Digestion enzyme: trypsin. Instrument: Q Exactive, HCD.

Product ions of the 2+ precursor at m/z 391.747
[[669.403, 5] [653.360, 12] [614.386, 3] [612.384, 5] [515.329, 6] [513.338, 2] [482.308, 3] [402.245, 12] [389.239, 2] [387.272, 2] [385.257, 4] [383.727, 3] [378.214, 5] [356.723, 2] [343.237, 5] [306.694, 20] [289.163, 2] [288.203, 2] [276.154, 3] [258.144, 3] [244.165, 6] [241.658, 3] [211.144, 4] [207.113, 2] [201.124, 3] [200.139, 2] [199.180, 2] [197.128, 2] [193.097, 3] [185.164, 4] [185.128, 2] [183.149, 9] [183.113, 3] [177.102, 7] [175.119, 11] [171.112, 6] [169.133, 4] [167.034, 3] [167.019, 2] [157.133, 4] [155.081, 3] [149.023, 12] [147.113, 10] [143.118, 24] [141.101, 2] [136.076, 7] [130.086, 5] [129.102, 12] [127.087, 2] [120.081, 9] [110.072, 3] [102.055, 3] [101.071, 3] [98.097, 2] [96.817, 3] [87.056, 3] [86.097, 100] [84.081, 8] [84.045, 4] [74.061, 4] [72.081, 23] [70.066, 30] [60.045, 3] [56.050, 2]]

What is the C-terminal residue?
Arginine [R].

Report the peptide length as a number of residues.
Residues: 7.

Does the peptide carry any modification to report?
No.

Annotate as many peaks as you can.
- 175.119: y1 +R
- 289.163: y2 +N
- 402.245: y3 +L
- 515.329: y4 +I
- 612.384: y5 +P
- 306.694: y5^2
- 669.403: y6 +G
- 171.112: b2 +LG
- 143.118: a2
- 127.087: int GP-28
- 155.081: int GP
- 183.149: int PI-28
- 211.144: int PI
- 70.066: imm. P
- 86.097: imm. L/I
- 87.056: imm. N

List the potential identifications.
{"LGPILNR": "fairly high, 90%"}

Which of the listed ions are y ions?
y1, y2, y3, y4, y5 and y6.